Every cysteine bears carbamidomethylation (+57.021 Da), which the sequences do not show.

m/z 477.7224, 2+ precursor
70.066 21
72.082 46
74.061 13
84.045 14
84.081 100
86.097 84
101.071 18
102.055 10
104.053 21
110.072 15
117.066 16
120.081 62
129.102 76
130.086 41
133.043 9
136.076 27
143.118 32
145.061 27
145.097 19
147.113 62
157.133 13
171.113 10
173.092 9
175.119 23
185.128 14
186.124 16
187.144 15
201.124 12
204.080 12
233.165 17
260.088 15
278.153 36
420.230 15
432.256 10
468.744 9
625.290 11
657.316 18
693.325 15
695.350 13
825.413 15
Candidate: SGDFQCLK (99%)
Molecular formula: C40H63N11O14S
Theoretical neutral mass: 953.4277 Da
Share of listed intensity explained: 55%
Order not fixed by the main ion series: S1-G2, F4-Q5, C6-L7
Peaks accounted for:
Imm-K-17 84.081
Imm-L/I 86.097
y1-18 129.102
Imm-F 120.081
y1 147.113
y1-17 130.086
b2 145.061
Imm-Q 101.071
a2 117.066
y3 420.230
b3 260.088
Imm-Q-17 84.045
y5 695.350
Imm-C(cam) 133.043

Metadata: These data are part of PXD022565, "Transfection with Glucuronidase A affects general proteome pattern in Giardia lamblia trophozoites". Sample species: Giardia duodenalis assemblage B. Sample conditions: strain: WBC6; material: trophozoites; genotype: wild type (untransfected); medium: modified TYI-S-33. Proteins were digested with trypsin. Instrument: Q Exactive HF, HCD.